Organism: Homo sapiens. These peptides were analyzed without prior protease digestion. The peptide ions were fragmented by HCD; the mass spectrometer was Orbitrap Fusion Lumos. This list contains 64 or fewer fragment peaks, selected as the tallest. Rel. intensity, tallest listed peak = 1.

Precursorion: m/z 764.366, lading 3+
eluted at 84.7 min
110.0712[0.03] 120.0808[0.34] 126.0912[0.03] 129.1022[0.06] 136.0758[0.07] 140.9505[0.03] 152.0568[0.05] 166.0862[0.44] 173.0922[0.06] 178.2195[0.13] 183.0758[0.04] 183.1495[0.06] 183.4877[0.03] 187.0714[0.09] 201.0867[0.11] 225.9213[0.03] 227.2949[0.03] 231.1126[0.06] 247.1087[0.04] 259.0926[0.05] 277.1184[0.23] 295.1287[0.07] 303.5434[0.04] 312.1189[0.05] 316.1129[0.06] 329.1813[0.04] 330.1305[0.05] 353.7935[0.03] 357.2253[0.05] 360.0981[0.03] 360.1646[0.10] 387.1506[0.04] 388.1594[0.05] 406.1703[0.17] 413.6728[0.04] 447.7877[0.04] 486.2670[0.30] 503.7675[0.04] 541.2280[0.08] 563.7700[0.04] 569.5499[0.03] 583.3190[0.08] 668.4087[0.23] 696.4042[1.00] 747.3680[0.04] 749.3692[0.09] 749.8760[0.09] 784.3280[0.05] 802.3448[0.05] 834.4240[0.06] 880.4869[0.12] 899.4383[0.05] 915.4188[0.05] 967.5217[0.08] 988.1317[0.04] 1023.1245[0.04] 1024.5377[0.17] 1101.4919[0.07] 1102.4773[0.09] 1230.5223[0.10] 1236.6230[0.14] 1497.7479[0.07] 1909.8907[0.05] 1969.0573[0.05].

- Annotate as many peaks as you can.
  120.0808 (immonium F), 166.0862 (y1), 173.0922 (internal EA-CO), 183.0758 (internal EA-H2O), 187.0714 (internal GE), 201.0867 (internal EA), 259.0926 (internal EE), 277.1184 (y2-H2O), 295.1287 (y2), 312.1189 (internal EEA-H2O), 316.1129 (internal GEE), 330.1305 (internal EEA), 357.2253 (b3), 387.1506 (internal GEEA), 486.2670 (b4), 503.7675 (b10-H2O++), 541.2280 (internal PSSGPD), 583.3190 (b5), 668.4087 (a6), 696.4042 (b6), 749.3692 (b15++), 749.8760 (b15++ M+1), 834.4240 (b17++), 880.4869 (b8), 967.5217 (b9), 1024.5377 (b10), 1236.6230 (b12)

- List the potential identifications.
  1. RSLEPLPSSGPDFGGLGEEAEF (confident, 99%)